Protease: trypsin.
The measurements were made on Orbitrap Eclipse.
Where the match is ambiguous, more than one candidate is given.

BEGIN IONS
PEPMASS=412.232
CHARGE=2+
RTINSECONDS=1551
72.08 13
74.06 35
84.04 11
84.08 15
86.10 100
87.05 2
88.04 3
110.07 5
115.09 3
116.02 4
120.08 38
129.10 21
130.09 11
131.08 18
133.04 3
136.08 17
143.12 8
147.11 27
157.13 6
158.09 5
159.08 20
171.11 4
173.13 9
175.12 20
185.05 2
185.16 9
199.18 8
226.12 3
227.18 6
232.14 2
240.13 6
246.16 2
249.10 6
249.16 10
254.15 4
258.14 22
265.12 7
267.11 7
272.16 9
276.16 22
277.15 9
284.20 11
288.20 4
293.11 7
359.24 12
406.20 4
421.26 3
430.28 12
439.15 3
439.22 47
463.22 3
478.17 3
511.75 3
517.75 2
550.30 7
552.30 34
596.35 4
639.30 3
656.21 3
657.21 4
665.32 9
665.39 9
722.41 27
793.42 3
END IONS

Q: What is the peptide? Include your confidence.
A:
#1 TGLIYEK	almost certain, 99%

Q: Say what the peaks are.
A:
- Imm-L/I, 86.10
- y3, 439.22
- a1, 74.06
- y4, 552.30
- y6, 722.41
- y1, 147.11
- y2, 276.16
- y2-H2O, 258.14
- y1-H2O, 129.10
- b2, 159.08
- a2, 131.08
- Imm-Y, 136.08
- Imm-K-NH3, 84.08
- internal GLI, 284.20
- y1-NH3, 130.09
- Imm-E-H2O, 84.04
- internal IY-CO, 249.16
- y5, 665.39
- b3, 272.16
- internal IY, 277.15
- internal GL-CO, 143.12
- internal LI-CO, 199.18
- internal YE, 293.11
- internal YE-CO, 265.12
- internal LI, 227.18
- b3-H2O, 254.15
- internal GL, 171.11
- internal IYE, 406.20